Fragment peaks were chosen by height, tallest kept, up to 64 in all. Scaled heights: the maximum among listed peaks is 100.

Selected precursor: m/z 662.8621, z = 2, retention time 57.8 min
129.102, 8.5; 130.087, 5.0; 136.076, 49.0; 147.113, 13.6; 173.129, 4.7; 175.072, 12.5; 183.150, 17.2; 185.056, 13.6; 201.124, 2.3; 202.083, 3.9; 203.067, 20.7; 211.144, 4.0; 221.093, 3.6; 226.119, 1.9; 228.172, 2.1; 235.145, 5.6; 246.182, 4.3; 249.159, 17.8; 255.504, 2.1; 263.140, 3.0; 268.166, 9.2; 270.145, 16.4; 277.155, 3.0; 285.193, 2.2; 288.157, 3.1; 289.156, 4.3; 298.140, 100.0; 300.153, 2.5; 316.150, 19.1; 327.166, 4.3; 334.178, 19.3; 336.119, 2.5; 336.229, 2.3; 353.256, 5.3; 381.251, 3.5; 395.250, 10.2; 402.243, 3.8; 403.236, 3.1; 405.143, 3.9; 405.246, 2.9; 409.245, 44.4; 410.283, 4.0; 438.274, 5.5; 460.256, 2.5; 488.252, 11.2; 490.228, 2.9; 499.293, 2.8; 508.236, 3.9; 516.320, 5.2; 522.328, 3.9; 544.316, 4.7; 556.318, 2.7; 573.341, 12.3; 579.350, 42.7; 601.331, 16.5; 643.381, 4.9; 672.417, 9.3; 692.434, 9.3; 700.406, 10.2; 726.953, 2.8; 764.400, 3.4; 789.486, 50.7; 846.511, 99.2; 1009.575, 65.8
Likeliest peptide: DSIYGPIGIYVK, 99%
Molecular formula: C63H97N13O18; Calculated monoisotopic mass: 1323.7075 Da; Explained intensity: 81%; Taxon: Homo sapiens; Stretches of unproven order: D1-S2
Assigned peaks: 129.102 = y1-H2O, 130.087 = y1-NH3, 136.076 = imm(Y), 147.113 = y1, 173.129 = internal SI-CO, 175.072 = a2, 183.150 = internal PI-CO, 185.056 = b2-H2O, 201.124 = internal SI, 203.067 = b2, 211.144 = internal PI, 221.093 = internal YG, 228.172 = y2-H2O, 235.145 = internal YV-CO, 246.182 = y2, 249.159 = internal IY-CO, 263.140 = internal YV, 268.166 = internal GPI, 277.155 = internal IY, 288.157 = a3, 298.140 = b3-H2O, 316.150 = b3, 334.178 = internal IYG, 381.251 = internal PIGI, 395.250 = y7++, 409.245 = y3, 522.328 = y4, 544.316 = internal PIGIY, 579.350 = y5, 643.381 = internal PIGIYV, 692.434 = y6, 789.486 = y7, 846.511 = y8, 1009.575 = y9

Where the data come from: Biological source: Homo sapiens. Proteolysis was carried out with trypsin. The fragmentation method was HCD.